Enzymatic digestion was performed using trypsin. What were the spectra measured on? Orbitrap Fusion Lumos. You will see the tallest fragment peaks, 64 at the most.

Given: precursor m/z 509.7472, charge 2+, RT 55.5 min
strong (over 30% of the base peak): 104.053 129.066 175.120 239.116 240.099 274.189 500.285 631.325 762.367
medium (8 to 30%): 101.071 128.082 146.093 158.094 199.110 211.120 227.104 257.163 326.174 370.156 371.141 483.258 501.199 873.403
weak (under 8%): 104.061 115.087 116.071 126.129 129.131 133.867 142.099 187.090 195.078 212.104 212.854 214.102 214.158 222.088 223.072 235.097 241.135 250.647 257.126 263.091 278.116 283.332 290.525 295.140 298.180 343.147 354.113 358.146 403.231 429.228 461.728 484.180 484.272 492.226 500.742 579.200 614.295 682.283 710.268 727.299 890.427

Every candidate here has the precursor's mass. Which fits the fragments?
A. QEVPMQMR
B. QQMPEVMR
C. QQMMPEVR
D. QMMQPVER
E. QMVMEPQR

Candidate C: QQMMPEVR.

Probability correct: 99%
Fragment annotation: y1 = 175.120; y2 = 274.189; y3 = 403.231; y4 = 500.285; y4 2+ = 250.647; y5 = 631.325; y6 = 762.367; y7 = 890.427; b2 = 257.126; y1-NH3 = 158.094; y2-NH3 = 257.163; y4-NH3 = 483.258; y5-NH3 = 614.295; y7-NH3 = 873.403; b2-H2O = 239.116; b2-NH3 = 240.099; b3-H2O = 370.156; b3-NH3 = 371.141; b4-H2O = 501.199; b6-H2O = 727.299; a1 = 101.071; precursor-H2O 2+ = 500.742; PE-CO internal = 199.110; PE internal = 227.104; MM-CO internal = 235.097; MM internal = 263.091; PEV internal = 326.174; MPE internal = 358.146; immonium M = 104.053